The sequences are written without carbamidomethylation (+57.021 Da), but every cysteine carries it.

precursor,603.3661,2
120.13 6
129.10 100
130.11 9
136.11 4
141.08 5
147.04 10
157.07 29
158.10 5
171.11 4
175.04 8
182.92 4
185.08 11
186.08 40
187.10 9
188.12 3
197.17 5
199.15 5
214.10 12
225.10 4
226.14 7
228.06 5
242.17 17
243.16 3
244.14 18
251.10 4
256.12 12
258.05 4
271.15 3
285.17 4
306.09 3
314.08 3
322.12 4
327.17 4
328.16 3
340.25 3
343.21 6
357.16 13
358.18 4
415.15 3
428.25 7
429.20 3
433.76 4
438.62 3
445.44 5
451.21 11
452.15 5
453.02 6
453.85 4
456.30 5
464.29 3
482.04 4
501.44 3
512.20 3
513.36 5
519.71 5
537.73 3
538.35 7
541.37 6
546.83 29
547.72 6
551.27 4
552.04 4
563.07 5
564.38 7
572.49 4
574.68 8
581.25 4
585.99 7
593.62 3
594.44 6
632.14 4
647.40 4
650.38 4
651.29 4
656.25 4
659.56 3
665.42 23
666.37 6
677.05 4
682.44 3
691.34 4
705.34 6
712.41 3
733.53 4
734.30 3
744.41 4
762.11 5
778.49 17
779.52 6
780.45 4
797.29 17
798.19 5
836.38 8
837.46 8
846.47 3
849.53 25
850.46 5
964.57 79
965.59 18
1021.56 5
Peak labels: 136.11 = Imm-Y; 157.07 = y1-H2O; 175.04 = y1; 214.10 = a2; 225.10 = b2-NH3; 242.17 = b2; 340.25 = b3-NH3; 357.16 = b3; 358.18 = b3+i; 428.25 = b4; 451.21 = y3; 452.15 = y3+i; 541.37 = b5; 546.83 = y9^2; 564.38 = y4; 647.40 = y5-H2O; 665.42 = y5; 666.37 = y5+i; 778.49 = y6; 779.52 = y6+i; 849.53 = y7; 850.46 = y7+i; 964.57 = y8; 965.59 = y8+i
Sequence: LKDALTLYLR (prob. 0.99)
Mods: none
Formula: C56H96N14O15
Calculated mass: 1204.7180 Da
Protein match: AMP nucleosidase (amn, A0A147JBH1)
Protein positions: 22-31
Precursor neutral mass: 1204.718 Da
Order taken from the database: Y8-L9

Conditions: Species in the dataset: Rhizobium sp. Leaf68 and Sphingomonas sp. Leaf257. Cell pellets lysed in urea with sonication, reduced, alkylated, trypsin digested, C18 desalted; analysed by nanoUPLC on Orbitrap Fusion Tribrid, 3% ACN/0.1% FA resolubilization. Digestion was done with trypsin. Acquisition: HCD on Orbitrap Fusion. The fragment scans are low resolution (about ±0.5 m/z).